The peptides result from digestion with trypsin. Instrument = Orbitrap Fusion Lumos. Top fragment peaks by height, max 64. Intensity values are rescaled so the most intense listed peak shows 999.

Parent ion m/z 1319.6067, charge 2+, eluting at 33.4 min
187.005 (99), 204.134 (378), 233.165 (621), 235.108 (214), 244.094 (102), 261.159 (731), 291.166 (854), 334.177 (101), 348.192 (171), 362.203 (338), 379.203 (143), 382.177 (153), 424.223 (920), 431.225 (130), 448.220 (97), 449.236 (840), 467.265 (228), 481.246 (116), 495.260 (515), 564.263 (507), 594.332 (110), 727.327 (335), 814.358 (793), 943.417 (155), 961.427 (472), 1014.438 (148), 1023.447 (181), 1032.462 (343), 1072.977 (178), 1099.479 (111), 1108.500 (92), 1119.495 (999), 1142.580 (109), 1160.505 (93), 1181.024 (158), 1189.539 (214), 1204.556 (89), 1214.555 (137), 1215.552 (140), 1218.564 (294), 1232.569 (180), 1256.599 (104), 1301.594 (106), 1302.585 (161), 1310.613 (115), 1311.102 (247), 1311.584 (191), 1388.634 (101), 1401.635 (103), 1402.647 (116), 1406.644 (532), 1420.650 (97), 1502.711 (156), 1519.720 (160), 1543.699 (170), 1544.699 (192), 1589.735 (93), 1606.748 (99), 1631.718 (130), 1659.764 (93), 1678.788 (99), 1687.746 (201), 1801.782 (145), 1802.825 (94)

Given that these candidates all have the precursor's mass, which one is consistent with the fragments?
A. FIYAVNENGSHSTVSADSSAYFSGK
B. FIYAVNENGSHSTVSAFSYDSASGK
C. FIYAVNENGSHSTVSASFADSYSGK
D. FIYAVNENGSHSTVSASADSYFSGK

FIYAVNENGSHSTVSAFSYDSASGK, listed as B.

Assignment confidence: firm, 99%
Peak identities: 204.134 -> y2, 233.165 -> a2, 235.108 -> YA internal, 244.094 -> NE internal, 261.159 -> b2, 291.166 -> y3, 334.177 -> YAV internal, 348.192 -> IYA internal, 362.203 -> y4, 424.223 -> b3, 431.225 -> y5-H2O, 448.220 -> YAVN internal, 449.236 -> y5, 467.265 -> a4, 495.260 -> b4, 564.263 -> y6, 594.332 -> b5, 727.327 -> y7, 814.358 -> y8, 943.417 -> y9-H2O, 961.427 -> y9, 1032.462 -> y10, 1099.479 -> y22-NH3++, 1119.495 -> y11, 1181.024 -> y23-NH3++, 1189.539 -> y23++, 1214.555 -> b11-H2O, 1215.552 -> b11-NH3, 1218.564 -> y12, 1232.569 -> b11, 1301.594 -> b12-H2O, 1302.585 -> b12-NH3, 1310.613 -> p-H2O++, 1311.102 -> p-NH3++, 1388.634 -> y14-H2O, 1402.647 -> b13-H2O, 1406.644 -> y14, 1420.650 -> b13, 1519.720 -> b14, 1543.699 -> y15, 1544.699 -> y15 13C, 1589.735 -> b15-NH3, 1606.748 -> b15, 1659.764 -> b16-H2O, 1687.746 -> y17